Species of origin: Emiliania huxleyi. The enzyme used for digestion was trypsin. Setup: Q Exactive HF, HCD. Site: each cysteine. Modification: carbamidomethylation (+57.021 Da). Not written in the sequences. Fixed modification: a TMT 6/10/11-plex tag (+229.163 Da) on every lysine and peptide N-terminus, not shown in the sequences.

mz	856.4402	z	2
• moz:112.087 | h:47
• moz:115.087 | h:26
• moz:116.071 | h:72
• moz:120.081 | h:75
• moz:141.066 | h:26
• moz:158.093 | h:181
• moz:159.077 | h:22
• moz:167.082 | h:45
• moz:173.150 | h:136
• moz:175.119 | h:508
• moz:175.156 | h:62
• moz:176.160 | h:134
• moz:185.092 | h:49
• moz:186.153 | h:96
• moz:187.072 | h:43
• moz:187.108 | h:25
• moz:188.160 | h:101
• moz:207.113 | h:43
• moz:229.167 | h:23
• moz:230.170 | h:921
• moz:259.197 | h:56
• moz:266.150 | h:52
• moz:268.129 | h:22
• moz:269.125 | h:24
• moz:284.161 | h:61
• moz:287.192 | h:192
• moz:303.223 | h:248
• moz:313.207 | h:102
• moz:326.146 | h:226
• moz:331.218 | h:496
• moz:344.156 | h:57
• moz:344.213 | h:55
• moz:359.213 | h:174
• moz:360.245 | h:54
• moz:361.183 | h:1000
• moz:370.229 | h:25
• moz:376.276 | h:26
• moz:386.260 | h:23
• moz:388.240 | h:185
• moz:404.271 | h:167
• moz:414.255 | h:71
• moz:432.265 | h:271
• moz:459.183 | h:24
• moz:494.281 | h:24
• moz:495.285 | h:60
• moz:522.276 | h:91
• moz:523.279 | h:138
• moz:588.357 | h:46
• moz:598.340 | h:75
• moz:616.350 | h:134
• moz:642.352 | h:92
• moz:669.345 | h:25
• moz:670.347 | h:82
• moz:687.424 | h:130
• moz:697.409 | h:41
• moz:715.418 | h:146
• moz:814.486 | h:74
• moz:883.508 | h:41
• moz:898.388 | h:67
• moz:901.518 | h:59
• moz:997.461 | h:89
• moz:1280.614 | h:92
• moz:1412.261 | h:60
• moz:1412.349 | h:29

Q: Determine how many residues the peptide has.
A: 14 amino acid residues.

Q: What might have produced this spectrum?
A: TTPSVVSFTSDGER, probability 99%

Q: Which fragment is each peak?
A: 112.087 -> immonium R-NH3; 120.081 -> immonium F; 158.093 -> y1-NH3; 159.077 -> int GE-CO; 167.082 -> int PS-H2O; 175.119 -> y1; 185.092 -> int PS; 187.072 -> int GE; 187.108 -> int SV; 230.170 -> cleaved tag; 266.150 -> int PSV-H2O; 284.161 -> int PSV; 303.223 -> a1; 331.218 -> b1; 344.156 -> y3-NH3; 361.183 -> y3; 404.271 -> a2; 414.255 -> b2-H2O; 432.265 -> b2; 459.183 -> y4-NH3; 588.357 -> a4; 598.340 -> b4-H2O; 616.350 -> b4; 687.424 -> a5; 697.409 -> b5-H2O; 715.418 -> b5; 814.486 -> b6; 883.508 -> b7-H2O; 898.388 -> y8; 901.518 -> b7; 997.461 -> y9; 1280.614 -> y12

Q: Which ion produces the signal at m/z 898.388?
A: m/z 898.388 is due to y8, that is, the last 8 residues (SFTSDGER), charge 1+.

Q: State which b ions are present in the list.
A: b1, b2, b4, b5, b6 and b7.

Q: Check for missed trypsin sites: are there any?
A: None were missed.

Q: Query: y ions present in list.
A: y1, y3, y8, y9 and y12.